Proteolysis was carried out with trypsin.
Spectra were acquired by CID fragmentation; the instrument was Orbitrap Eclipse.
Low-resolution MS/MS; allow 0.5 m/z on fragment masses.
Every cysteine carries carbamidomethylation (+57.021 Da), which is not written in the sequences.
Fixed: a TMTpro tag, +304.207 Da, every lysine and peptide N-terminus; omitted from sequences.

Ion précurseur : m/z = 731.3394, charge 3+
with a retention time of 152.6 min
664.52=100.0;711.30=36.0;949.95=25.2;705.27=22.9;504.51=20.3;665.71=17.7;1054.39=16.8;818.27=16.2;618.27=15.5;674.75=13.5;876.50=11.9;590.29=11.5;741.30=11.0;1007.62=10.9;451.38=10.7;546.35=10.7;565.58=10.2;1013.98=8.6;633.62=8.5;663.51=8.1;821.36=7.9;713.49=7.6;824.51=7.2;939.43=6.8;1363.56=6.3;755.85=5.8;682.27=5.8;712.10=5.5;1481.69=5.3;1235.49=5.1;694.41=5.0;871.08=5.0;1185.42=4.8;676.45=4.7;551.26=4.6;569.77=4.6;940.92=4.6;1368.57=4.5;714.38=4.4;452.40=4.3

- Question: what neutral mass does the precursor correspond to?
  With 1.00728 as the proton mass, (m/z − 1.00728) × 3 = 2190.996 Da.

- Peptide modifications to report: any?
  No.

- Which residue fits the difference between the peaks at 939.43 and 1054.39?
  The match is aspartate (D): gap 114.96, residue mass 115.03.

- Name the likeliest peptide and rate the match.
  FLVPDMMDDICQEQF (confidence 0.99)

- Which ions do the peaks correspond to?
  551.26 is y4, 711.30 is y5, 824.51 is y6, 939.43 is y7, 1054.39 is y8, 1185.42 is y9, 565.58 is b2, 664.52 is b3, 1007.62 is b6, 504.51 is b6(2+), 569.77 is b7(2+), 1368.57 is b9, 1481.69 is b10, 741.30 is b10(2+), 821.36 is b11(2+), 949.95 is b13(2+), 1013.98 is b14(2+), 755.85 is y12-H2O(2+), 618.27 is b8-H2O(2+), 940.92 is b13-H2O(2+), 876.50 is b5 or b12-H2O(2+), 665.71 is b3 13C

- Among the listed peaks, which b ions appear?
  b2, b3, b6, b7, b9, b10, b11, b13 and b14.

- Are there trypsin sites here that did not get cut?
  None present.

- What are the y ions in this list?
  y4, y5, y6, y7, y8 and y9.